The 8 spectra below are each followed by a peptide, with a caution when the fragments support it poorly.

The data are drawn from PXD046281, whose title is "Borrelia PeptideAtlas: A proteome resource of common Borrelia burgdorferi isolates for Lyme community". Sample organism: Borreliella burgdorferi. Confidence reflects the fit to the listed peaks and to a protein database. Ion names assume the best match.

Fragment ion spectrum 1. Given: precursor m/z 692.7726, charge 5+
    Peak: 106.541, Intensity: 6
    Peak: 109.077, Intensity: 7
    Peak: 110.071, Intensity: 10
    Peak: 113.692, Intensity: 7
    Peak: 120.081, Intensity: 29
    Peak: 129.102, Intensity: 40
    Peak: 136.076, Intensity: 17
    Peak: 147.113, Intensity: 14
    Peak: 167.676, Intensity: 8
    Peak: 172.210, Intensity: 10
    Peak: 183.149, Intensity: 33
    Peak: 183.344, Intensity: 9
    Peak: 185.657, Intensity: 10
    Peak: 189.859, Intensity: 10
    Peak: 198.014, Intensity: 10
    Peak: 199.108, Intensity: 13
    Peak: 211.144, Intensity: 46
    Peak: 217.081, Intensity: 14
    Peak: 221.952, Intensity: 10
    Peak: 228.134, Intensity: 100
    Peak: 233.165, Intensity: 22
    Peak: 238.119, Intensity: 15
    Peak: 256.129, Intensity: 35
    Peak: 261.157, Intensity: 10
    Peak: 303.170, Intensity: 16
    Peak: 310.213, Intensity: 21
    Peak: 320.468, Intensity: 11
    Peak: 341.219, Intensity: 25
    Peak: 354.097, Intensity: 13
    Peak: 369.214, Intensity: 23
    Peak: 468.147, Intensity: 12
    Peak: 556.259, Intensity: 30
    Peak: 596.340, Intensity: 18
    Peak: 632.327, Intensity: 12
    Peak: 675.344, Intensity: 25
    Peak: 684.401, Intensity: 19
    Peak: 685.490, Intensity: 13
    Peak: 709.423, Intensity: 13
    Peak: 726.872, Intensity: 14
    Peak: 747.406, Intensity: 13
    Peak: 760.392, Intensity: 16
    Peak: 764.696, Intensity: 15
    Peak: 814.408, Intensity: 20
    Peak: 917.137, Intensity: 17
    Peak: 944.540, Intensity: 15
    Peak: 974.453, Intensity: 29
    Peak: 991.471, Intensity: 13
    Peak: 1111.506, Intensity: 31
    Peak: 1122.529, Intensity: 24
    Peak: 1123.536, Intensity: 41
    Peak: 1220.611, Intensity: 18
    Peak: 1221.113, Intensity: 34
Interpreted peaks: none
Candidates: no confident match

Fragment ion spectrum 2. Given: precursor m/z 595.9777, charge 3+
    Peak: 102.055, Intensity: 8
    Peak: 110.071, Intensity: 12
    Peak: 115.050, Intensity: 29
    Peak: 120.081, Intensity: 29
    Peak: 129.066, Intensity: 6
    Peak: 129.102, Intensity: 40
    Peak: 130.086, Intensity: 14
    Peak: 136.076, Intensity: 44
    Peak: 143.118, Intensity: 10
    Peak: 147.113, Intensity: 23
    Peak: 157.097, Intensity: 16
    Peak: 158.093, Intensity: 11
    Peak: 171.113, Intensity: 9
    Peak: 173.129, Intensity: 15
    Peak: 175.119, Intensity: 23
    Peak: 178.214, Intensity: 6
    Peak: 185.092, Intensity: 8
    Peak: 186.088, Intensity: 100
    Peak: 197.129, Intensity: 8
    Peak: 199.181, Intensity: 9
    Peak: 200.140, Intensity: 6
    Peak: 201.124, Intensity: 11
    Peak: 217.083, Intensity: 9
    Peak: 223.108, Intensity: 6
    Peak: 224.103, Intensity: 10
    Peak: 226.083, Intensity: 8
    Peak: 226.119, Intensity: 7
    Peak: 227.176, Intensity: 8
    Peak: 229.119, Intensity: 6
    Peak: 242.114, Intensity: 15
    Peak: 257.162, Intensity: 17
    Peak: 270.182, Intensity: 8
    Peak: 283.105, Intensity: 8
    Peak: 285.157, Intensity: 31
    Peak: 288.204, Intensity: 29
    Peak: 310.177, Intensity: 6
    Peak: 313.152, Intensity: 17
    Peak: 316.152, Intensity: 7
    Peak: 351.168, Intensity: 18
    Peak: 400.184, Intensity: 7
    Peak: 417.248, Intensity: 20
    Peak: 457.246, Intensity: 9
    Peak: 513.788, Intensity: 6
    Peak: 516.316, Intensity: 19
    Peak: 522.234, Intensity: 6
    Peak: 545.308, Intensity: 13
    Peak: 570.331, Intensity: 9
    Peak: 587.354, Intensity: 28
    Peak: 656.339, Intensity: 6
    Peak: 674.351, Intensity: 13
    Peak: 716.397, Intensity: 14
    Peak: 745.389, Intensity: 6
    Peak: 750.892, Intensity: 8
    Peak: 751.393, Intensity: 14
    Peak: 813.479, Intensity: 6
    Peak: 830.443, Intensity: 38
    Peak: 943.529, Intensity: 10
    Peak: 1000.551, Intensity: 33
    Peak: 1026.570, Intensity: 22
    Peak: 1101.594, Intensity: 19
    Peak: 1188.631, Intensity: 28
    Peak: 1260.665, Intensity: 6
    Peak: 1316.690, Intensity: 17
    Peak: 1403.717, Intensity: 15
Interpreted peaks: 830.443 (y7), 1000.551 (y9), 285.157 (GIN internal), 288.204 (y2), 1188.631 (y11), 587.354 (y5), 175.119 (y1), 417.248 (y3), 1101.594 (y10), 516.316 (y4), 1316.690 (y13), 313.152 (PSGA internal), 157.097 (a2), 242.114 (PSG internal), 1403.717 (y14), 751.393 (y15^2 iso1), 716.397 (y6), 158.093 (y1-NH3), 224.103 (PSG-H2O internal), 943.529 (y8), 570.331 (y5-NH3), 102.055 (imm E), 750.892 (y15^2), 185.092 (b2), 400.184 (PSGAS internal)
Candidates:
* [Acetyl]-AAVPSGASTGINEAVELR via the M+2 peak [high]
Modified residues: acetylation on the N-terminus
Bond coverage: 15 of 17
Residues the ladder does not order: A1-A2, G6-A7

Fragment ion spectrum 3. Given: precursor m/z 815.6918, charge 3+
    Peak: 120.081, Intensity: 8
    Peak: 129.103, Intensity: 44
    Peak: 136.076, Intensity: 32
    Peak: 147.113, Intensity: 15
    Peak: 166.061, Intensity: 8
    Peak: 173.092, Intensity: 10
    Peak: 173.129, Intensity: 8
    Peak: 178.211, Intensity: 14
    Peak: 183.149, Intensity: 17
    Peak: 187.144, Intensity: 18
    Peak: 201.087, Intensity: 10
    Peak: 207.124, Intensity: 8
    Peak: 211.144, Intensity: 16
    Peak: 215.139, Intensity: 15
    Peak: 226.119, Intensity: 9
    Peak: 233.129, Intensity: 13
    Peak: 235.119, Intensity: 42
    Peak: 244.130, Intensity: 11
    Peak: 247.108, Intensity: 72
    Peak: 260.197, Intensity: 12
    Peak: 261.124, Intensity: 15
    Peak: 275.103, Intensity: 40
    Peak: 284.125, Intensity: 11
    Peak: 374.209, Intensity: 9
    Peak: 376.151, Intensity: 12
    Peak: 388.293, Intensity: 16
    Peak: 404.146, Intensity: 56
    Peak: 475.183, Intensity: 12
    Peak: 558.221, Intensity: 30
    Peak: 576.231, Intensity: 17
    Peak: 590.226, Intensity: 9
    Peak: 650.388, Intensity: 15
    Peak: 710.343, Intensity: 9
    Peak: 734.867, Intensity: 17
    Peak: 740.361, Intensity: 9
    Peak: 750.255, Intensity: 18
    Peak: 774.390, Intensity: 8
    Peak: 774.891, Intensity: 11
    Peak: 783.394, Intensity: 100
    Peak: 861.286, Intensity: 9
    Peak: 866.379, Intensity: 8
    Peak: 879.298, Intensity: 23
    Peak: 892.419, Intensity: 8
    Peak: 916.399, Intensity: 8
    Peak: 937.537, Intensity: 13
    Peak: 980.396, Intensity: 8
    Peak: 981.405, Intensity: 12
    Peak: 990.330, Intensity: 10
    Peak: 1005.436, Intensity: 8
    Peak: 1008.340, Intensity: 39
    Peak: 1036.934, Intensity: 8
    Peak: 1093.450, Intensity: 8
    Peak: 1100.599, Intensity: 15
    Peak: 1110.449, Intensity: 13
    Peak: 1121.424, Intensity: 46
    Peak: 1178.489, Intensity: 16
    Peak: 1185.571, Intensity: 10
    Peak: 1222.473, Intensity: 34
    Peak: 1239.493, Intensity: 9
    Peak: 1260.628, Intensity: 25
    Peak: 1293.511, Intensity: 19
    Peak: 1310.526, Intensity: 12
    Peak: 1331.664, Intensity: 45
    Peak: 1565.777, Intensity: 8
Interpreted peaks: 783.394 (y13^2), 1331.664 (y11), 129.103 (y1-H2O), 136.076 (imm Y), 1260.628 (y10), 879.298 (b7), 734.867 (y12^2), 388.293 (y3), 1100.599 (y9), 147.113 (y1), 650.388 (y5), 937.537 (y8), 260.197 (y2), 774.891 (y13-H2O^2 iso1), 861.286 (b7-H2O), 1565.777 (y13), 120.081 (imm F), 774.390 (y13-H2O^2)
Candidates:
* EC[Carbamidomethyl]C[Carbamidomethyl]AKDDPHAC[Carbamidomethyl]YSTVFDKLK via the M+1 peak [fairly high]
Modified residues: carbamidomethylation on C2, carbamidomethylation on C3 and carbamidomethylation on C11
Bond coverage: 10 of 19
Residues the ladder does not order: E1-D7, S13-V15, F16-D17

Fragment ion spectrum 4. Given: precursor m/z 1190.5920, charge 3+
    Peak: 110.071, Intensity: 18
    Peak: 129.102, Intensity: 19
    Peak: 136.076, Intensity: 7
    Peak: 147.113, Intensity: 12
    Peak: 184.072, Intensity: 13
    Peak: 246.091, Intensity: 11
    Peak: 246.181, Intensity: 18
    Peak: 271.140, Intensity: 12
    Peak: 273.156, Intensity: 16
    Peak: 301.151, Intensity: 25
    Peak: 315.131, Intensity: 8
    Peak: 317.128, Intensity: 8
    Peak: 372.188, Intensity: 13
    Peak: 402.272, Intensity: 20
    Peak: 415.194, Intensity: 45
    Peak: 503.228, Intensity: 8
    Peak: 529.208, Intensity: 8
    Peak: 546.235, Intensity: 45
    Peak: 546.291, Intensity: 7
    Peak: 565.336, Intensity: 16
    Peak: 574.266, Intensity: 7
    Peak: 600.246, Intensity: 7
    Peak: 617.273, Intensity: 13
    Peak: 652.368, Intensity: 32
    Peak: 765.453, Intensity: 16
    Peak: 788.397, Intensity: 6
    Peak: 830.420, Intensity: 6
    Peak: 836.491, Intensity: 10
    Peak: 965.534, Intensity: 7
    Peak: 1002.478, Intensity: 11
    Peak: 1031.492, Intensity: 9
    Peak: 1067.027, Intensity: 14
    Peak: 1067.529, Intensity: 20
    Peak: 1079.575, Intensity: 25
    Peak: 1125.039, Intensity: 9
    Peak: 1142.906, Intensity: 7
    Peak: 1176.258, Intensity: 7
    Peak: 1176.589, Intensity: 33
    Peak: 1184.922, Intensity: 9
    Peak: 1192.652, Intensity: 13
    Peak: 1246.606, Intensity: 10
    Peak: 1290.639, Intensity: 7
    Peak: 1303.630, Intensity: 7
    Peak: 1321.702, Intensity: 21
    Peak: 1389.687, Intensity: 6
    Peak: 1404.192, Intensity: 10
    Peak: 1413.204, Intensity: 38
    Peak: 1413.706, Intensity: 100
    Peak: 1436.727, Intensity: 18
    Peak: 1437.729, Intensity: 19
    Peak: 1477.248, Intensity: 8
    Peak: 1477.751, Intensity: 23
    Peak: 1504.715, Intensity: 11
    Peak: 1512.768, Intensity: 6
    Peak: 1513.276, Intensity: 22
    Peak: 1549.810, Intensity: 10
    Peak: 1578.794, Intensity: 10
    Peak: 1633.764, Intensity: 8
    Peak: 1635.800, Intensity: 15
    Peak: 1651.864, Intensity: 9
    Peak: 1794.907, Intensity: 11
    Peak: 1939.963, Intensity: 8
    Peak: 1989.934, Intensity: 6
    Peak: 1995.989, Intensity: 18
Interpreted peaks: 1413.706 (y27^2 iso1), 1413.204 (y27^2), 652.368 (y6), 1079.575 (y10), 1477.751 (y28^2 iso1), 1513.276 (y29^2 iso1), 1321.702 (y12), 402.272 (y4), 1067.529 (b21^2), 129.102 (y1-H2O), 1437.729 (b13), 1995.989 (y20), 110.071 (imm H), 1436.727 (y13), 246.181 (y2), 765.453 (y7), 565.336 (y5), 1635.800 (y31^2), 1067.027 (y21^2), 1192.652 (y11), 147.113 (y1), 1794.907 (y17), 1549.810 (y14), 1404.192 (y27-H2O^2), 836.491 (y8), 1125.039 (b22^2), 1184.922 (precursor-NH3^3), 1477.248 (y28^2), 315.131 (NEA internal), 965.534 (y9), 136.076 (imm Y), 1142.906 (y33^3), 546.291 (PVSYV internal), 1290.639 (b12), 1512.768 (y29^2)
Candidates:
* [Acetyl]-TGVN[Deamidated]MAKPVSYVFHGGSGSTIDEINEALSYGVVK [high]
Modified residues: acetylation on the N-terminus and deamidation on N4
Precursor error: +4.1 ppm
Bond coverage: 22 of 33
Residues the ladder does not order: G2-V3, N4-M5, P8-V12, G15-S17, G18-T20, G31-V32

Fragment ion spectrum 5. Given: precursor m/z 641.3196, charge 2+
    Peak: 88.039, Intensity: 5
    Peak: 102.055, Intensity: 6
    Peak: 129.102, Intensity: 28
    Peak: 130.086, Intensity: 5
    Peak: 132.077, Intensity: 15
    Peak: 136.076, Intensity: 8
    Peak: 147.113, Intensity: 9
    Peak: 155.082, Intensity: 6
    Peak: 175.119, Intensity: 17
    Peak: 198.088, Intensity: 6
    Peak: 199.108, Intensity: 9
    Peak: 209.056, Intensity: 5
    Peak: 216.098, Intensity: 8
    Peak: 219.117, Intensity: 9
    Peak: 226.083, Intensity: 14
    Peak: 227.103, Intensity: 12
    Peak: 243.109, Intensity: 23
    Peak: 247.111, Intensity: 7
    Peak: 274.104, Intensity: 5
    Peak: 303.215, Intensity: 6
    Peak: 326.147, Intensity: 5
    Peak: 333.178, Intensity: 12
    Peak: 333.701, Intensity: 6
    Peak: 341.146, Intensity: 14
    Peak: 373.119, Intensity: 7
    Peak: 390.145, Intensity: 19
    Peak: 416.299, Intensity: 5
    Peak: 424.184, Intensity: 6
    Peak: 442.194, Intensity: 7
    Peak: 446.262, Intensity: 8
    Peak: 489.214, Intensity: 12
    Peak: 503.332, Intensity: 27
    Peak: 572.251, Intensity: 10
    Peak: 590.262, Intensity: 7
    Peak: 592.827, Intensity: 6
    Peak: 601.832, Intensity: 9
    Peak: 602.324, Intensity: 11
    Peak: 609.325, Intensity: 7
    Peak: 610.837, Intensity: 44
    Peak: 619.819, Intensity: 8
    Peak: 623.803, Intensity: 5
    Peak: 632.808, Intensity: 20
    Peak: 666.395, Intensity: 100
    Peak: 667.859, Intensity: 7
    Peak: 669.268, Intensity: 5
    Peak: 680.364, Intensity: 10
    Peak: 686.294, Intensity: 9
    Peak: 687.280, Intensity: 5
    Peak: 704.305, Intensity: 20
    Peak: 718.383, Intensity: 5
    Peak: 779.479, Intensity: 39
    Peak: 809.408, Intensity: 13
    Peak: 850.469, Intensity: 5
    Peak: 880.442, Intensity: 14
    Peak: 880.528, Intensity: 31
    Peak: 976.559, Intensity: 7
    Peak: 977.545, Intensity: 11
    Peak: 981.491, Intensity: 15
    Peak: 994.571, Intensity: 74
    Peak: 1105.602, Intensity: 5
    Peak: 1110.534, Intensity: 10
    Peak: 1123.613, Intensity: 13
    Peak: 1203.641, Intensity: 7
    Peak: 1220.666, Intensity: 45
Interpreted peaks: none
Candidates: no reliable match

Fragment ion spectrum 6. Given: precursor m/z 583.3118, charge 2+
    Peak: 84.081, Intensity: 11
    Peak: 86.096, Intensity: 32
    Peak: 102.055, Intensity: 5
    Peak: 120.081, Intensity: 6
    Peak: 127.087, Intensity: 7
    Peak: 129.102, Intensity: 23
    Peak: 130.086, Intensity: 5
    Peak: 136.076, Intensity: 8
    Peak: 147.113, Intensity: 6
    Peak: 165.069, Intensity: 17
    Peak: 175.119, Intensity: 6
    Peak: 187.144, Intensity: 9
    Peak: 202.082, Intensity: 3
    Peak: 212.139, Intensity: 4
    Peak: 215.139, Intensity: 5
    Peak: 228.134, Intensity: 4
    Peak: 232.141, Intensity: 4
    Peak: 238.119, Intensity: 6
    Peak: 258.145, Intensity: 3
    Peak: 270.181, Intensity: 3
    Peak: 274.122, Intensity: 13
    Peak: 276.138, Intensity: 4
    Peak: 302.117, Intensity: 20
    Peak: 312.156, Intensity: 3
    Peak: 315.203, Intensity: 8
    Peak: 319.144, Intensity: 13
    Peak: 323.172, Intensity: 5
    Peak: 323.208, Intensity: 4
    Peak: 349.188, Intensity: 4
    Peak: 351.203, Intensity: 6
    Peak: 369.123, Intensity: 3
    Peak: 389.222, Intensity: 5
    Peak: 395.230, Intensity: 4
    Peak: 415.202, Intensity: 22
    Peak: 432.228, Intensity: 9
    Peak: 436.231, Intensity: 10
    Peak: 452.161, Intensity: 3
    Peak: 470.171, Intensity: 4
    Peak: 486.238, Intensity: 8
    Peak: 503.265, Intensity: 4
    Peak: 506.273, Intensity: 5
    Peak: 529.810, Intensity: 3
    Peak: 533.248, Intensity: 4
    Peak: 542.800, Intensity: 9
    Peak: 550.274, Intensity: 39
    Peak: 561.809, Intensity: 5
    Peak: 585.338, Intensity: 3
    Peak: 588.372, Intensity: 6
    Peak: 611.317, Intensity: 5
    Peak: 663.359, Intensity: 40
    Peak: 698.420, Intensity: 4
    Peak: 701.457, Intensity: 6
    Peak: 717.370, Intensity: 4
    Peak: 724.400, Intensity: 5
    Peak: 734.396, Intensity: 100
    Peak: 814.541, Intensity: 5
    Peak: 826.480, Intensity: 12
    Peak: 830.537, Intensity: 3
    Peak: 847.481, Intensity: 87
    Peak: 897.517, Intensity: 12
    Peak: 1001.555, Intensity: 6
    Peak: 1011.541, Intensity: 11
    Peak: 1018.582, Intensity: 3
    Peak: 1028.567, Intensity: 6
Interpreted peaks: 734.396 (y7), 847.481 (y8), 663.359 (y6), 550.274 (y5), 86.096 (imm L/I), 319.144 (NGF internal), 84.081 (imm K-NH3), 436.231 (y4), 432.228 (INGF internal), 120.081 (imm F), 175.119 (y1), 533.248 (y5-NH3), 232.141 (y2), 717.370 (y7-NH3), 228.134 (IN internal)
Candidates:
* [Acetyl]-M[Oxidation]KLAINGFGR via the M+1 peak [fairly high]
Modified residues: acetylation on the N-terminus and oxidation on M1
Bond coverage: 7 of 9
Residues the ladder does not order: M1-K2, G7-F8

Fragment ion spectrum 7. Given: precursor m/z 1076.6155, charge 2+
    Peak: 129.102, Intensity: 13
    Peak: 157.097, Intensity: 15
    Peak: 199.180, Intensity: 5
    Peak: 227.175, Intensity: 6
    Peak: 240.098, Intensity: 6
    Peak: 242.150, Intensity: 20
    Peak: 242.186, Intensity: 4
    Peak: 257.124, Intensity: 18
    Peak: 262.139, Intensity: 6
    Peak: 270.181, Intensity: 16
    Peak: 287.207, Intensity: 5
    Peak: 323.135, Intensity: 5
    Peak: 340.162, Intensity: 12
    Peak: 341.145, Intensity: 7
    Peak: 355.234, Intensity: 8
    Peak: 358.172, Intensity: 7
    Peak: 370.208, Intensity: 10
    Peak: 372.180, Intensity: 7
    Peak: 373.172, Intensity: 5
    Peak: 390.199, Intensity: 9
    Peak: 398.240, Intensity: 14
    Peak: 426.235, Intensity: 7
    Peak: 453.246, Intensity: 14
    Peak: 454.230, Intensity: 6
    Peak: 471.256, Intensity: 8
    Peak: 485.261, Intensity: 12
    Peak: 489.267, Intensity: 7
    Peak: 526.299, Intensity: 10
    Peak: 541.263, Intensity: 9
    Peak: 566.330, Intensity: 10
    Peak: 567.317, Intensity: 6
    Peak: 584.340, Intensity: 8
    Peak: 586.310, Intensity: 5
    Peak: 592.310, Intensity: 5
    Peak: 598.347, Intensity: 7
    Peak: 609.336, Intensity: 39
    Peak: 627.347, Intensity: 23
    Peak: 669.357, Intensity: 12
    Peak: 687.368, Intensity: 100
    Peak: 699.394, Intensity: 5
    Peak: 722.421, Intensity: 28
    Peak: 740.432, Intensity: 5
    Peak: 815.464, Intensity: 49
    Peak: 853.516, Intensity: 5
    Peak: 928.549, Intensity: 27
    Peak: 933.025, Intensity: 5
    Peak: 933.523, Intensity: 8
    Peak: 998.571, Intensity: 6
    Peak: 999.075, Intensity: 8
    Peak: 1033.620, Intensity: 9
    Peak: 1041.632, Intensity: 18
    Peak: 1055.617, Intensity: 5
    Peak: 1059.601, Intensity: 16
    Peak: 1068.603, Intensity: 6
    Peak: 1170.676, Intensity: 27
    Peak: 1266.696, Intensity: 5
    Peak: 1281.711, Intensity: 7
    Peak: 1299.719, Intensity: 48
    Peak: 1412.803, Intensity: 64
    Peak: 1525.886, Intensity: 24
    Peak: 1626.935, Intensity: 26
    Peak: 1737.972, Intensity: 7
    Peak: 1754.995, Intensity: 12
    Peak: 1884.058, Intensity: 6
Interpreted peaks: 687.368 (y6), 1412.803 (y12), 815.464 (y7), 1299.719 (y11), 928.549 (y8), 1170.676 (y10), 1626.935 (y14), 1525.886 (y13), 1041.632 (y9), 129.102 (y1-H2O), 1754.995 (y15), 485.261 (IIEE internal), 669.357 (y6-H2O), 541.263 (PTVQD internal), 390.199 (y3), 933.523 (y16-H2O^2), 471.256 (y4-H2O), 426.235 (PTVQ internal), 1737.972 (y15-NH3), 372.180 (IEE internal), 489.267 (y4), 1281.711 (y11-H2O), 227.175 (II internal), 262.139 (y2), 373.172 (y3-NH3), 199.180 (II-CO internal), 242.186 (IK internal)
Candidates:
* [Acetyl]-LIQ[Deamidated]QTIIEEIIKPTVQDK [fairly high]
Modified residues: acetylation on the N-terminus and deamidation on Q3
Precursor error: +5.8 ppm
Bond coverage: 13 of 17
Residues the ladder does not order: L1-Q3, P13-T14, D17-K18

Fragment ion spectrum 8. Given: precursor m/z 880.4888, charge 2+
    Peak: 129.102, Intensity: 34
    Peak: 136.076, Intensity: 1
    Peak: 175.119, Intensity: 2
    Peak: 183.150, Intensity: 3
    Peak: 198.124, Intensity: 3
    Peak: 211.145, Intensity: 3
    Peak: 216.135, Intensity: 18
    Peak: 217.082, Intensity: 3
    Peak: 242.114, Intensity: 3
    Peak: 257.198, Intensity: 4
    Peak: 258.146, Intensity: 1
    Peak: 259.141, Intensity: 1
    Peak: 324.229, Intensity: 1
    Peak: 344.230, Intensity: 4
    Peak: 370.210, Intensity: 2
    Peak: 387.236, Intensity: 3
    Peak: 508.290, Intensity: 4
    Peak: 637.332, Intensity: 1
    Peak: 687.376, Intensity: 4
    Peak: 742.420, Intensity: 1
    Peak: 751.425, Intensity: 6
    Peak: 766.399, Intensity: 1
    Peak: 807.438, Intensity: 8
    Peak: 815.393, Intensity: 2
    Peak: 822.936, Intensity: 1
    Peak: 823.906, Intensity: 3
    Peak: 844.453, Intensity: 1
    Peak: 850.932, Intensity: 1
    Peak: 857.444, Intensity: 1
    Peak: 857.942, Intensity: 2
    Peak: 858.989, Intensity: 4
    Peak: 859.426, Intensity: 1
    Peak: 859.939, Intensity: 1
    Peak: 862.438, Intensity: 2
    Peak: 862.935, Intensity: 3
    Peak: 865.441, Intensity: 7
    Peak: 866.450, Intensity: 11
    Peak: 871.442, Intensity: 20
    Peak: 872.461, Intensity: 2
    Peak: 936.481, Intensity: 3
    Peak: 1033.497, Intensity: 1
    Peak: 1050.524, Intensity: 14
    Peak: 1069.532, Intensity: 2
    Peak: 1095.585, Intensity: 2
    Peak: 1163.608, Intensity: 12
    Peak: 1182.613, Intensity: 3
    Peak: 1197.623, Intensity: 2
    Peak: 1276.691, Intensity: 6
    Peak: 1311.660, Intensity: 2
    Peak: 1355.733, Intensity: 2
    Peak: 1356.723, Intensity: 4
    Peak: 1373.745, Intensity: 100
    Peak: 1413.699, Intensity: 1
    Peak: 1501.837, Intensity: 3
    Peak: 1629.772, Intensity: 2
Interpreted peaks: 1373.745 (y12), 1050.524 (y9), 1163.608 (y10), 807.438 (y7), 1276.691 (y11), 751.425 (y13^2), 1356.723 (y12-NH3), 508.290 (y4), 257.198 (KK internal), 687.376 (y12^2), 936.481 (y8), 1501.837 (y13), 217.082 (ES internal), 211.145 (PL internal), 183.150 (PL-CO internal), 175.119 (y1), 1355.733 (y12-H2O), 637.332 (y5), 742.420 (y13-H2O^2), 258.146 (b2), 324.229 (PLL internal), 1033.497 (y9-NH3)
Candidates:
* [Acetyl]-SKKPLLNEGLESVFR via the M+1 peak [fairly high]
Modified residues: acetylation on the N-terminus
Bond coverage: 10 of 14
Residues the ladder does not order: S1-K2, G9-L10, S12-F14